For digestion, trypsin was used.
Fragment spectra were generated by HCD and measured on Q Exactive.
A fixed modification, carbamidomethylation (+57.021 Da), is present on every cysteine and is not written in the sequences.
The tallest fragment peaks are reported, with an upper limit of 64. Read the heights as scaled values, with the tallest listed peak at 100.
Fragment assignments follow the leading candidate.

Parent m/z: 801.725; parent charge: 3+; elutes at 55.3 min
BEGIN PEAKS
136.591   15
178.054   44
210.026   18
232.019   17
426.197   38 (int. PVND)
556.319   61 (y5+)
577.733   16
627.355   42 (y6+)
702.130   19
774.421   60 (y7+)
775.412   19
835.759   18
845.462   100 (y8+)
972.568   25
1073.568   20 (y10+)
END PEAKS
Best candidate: TDCLSSVQEPVNDIAFAPNLGR
Estimated confidence: 0.40
Next best: TDCLSSVQEPVNDLAFAPNLGR (prob. 0.20)
Mass alone cannot separate the I and L versions.